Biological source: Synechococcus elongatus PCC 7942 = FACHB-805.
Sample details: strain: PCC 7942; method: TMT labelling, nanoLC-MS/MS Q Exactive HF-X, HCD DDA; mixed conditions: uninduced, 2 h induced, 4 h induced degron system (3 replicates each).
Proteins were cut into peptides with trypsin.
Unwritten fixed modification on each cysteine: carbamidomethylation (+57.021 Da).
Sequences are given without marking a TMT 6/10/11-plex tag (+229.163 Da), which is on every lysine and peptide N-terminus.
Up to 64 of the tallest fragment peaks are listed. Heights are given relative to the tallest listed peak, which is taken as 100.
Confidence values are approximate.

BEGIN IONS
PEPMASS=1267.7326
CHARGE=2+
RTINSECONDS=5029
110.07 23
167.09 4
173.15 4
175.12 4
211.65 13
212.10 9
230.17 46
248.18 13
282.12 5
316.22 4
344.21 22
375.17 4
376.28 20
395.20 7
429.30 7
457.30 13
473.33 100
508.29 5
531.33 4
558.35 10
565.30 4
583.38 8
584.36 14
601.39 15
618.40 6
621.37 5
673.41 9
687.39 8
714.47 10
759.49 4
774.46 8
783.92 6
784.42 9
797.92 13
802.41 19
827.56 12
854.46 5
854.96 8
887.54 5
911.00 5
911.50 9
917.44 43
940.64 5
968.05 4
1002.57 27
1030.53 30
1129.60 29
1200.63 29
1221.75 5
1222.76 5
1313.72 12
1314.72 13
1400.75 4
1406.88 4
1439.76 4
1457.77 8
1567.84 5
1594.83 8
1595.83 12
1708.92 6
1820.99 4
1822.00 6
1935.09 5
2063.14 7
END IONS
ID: NLTEDDLVAISGHILLQPK
Probability correct: 0.99
Lower-ranked matches: none found
Modified residues: only the fixed ones; Elemental formula: C108[13C]8H194N26[15N]2O34; Calculated monoisotopic mass: 2533.4521 Da; Bonds covered: 18 of 18; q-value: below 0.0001; Observed mass: 2533.451 Da
Fragment matches: {"immonium H": 110.07, "intact tag": 230.17, "internal-SGH": 282.12, "a1": 316.22, "b1": 344.21, "y1": 376.28, "internal-ISGH": 395.20, "a2": 429.30, "b2": 457.30, "y2": 473.33, "b3": 558.35, "y3-H2O": 583.38, "y3-NH3": 584.36, "y3": 601.39, "b4": 687.39, "y4": 714.47, "b13 2+": 797.92, "b5": 802.41, "y5": 827.56, "b14 2+": 854.46, "b14 2+ iso1": 854.96, "b15 2+": 911.00, "b15 2+ iso1": 911.50, "b6": 917.44, "y6": 940.64, "b7": 1030.53, "b8": 1129.60, "b9": 1200.63, "y9": 1221.75, "y9 iso1": 1222.76, "b10": 1313.72, "b10 iso1": 1314.72, "b11": 1400.75, "b12-H2O": 1439.76, "b12": 1457.77, "b13": 1594.83, "b13 iso1": 1595.83, "b15": 1820.99, "b15 iso1": 1822.00}